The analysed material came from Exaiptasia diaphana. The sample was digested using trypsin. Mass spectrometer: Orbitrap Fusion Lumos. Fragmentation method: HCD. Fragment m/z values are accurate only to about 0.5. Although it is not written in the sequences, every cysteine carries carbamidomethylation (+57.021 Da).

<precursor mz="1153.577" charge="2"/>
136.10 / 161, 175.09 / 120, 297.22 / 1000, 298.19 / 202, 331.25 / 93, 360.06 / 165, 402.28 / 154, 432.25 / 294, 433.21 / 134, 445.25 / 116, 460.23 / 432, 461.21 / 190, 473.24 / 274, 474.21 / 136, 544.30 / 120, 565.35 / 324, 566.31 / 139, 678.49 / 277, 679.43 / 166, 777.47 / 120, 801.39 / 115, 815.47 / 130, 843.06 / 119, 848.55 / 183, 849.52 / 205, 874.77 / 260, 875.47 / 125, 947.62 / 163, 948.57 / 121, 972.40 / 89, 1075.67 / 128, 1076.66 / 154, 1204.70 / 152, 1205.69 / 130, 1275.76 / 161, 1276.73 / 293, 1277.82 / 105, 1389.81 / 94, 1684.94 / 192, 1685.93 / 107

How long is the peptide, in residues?
21 residues long.

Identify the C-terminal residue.
Arginine, written R.

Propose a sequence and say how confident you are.
(-17.03)-QGQYVPM(+15.99)DIAEQVAVIYAGVR
Match confidence: 0.99
Lower-ranked matches: nothing close

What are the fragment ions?
136.10: Imm-Y, 175.09: y1, 297.22: b3, 331.25: y3, 402.28: y4, 432.25: a4, 460.23: b4, 565.35: y5, 566.31: y5 isotope, 678.49: y6, 777.47: y7, 848.55: y8, 874.77: y16++, 947.62: y9, 948.57: y9 isotope, 1075.67: y10, 1204.70: y11, 1205.69: y11 isotope, 1275.76: y12

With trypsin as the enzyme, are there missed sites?
None present.

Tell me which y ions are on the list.
y1, y3, y4, y5, y6, y7, y8, y9, y10, y11, y12 and y16.